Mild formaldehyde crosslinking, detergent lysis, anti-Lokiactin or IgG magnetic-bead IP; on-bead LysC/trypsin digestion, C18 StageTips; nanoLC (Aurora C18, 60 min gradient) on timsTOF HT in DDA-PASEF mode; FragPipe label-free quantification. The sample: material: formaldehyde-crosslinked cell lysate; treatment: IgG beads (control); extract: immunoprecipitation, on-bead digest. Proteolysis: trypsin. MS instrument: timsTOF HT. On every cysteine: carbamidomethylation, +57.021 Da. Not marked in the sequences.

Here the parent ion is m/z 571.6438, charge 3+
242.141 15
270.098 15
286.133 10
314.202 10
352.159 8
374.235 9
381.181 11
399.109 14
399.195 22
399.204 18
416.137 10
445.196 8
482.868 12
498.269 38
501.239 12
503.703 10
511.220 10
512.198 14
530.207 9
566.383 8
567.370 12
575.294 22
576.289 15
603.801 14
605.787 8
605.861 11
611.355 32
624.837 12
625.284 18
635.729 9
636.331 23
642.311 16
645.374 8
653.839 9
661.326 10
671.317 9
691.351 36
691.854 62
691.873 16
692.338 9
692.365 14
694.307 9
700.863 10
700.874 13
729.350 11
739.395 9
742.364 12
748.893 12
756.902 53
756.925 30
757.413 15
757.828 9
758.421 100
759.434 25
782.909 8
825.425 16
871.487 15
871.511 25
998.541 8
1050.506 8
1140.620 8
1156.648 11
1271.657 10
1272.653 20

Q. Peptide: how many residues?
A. 15 residues long.

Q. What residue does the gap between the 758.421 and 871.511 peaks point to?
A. Spacing 113.090 -> leucine or isoleucine (L/I), residue mass 113.084.

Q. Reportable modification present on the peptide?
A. None to report.

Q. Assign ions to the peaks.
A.
  399.195 y(3)
  498.269 y(4)
  611.355 y(5)
  758.421 y(6)
  871.511 y(7)
  1156.648 y(10)
  1271.657 y(11)
  636.331 y(11)^2+
  756.902 y(13)^2+
  314.202 b(3)
  729.350 b(7)
  381.181 y(3)-H2O
  691.351 y(12)-H2O^2+
  691.854 y(12)-NH3^2+

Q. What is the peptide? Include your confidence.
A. TVIQDGDLIFIVHDK (prob. 99%)

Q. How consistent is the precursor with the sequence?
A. Calc. m/z 571.6454, error -2.9 ppm.

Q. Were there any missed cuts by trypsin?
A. There are none.

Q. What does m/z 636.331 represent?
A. Peak at m/z 636.331, assigned y(11)^2+: the last 11 residues (DGDLIFIVHDK), charge 2+.